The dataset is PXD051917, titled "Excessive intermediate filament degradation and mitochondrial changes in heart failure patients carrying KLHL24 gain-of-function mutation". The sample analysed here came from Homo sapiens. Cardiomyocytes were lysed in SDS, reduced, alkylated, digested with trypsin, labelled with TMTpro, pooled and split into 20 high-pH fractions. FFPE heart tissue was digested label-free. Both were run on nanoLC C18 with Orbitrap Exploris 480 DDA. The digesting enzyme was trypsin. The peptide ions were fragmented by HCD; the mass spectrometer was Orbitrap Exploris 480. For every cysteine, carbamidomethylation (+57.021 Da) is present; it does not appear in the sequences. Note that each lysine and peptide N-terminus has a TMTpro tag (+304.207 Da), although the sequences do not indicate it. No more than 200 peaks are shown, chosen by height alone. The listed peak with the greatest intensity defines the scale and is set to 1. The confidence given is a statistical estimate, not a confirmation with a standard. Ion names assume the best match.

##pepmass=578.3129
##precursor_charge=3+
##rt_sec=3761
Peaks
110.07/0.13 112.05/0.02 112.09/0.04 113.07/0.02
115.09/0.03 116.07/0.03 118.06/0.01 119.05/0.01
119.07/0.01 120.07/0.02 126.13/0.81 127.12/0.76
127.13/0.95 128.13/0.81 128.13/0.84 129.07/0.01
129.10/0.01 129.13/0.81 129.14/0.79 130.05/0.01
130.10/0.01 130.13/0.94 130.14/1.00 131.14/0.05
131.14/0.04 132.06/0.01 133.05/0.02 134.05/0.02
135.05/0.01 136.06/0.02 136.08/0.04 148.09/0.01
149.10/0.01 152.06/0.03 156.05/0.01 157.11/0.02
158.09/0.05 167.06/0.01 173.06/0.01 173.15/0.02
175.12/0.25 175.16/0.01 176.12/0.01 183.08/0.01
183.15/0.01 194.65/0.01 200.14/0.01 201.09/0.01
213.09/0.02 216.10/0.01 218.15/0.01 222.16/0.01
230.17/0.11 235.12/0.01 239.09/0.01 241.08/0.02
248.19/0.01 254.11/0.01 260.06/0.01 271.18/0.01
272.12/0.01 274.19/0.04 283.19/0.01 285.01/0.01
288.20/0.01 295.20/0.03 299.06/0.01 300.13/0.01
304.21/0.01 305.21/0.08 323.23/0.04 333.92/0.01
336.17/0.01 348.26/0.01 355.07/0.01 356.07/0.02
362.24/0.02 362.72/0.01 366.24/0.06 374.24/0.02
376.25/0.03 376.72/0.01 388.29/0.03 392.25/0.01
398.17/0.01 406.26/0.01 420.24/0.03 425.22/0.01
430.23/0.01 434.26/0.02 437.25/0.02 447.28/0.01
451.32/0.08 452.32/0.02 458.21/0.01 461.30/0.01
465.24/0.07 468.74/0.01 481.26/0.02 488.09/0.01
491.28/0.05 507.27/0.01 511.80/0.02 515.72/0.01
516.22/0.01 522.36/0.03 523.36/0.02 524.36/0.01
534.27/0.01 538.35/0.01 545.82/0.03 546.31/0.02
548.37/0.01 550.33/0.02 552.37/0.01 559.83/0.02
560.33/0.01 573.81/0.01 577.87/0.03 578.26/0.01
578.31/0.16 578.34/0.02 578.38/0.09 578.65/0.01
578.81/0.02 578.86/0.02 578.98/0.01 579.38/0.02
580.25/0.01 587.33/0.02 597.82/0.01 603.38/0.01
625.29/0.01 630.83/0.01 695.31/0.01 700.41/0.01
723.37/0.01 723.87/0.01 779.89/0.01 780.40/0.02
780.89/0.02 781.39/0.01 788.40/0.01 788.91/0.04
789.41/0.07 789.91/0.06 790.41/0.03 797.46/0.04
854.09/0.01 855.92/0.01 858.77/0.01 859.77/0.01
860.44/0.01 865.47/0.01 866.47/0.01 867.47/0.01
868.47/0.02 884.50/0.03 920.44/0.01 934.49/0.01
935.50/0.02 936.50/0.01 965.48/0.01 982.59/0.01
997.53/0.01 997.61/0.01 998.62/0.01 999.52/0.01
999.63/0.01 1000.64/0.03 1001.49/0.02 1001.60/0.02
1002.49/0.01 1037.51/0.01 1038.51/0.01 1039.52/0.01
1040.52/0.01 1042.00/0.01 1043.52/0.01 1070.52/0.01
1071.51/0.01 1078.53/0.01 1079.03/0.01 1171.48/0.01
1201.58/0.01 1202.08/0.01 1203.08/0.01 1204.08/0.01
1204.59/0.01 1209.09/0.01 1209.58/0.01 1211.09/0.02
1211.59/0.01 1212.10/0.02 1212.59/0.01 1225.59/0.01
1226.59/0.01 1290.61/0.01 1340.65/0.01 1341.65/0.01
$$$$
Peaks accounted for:
ion	m/z
y(1) +R	175.12
y(2) +L	288.20
y(5) +NAN	587.33
y(6) +I	700.41
y(7) +P	797.46
y(8) +S	884.50
y(9) +D	999.52
b(1) +A	376.25
b(5)(2+)	425.22
b(6)(2+) +S	468.74
b(8)(2+) +PI	573.81
b(9)(2+) +N	630.83
b(11)(2+) +AN	723.37
y(1)-H2O	157.11
y(1)-NH3	158.09
y(2)-NH3	271.18
y(12)-NH3	1340.65
a(1)	348.26
p(3+)	578.31
int NAN	300.13
Imm-R-NH3	112.09
cleaved tag	305.21
reporter	126.13
reporter	127.12
reporter	127.13
reporter	128.13
reporter	128.13
reporter	129.13
reporter	129.14
reporter	130.13
reporter	130.14
reporter	131.14
reporter	131.14
y(1) iso1	176.12
p(3+) iso1	578.65
p(3+) iso2	578.98
b(11)(2+) iso1	723.87
y(12)-NH3 iso1	1341.65
Candidate sequences:
1. ASDRDSPINANLR | 0.98
Mods: only the fixed ones; Chemical formula: C65[13C]7H122N22[15N]2O25; Bonds covered: 9 of 12; Protein match: Cadherin EGF LAG seven-pass G-type receptor 1 (CELSR1, Q9NYQ6); Precursor neutral mass: 1731.917 Da; Order taken from the database: S2-R4, A10-N11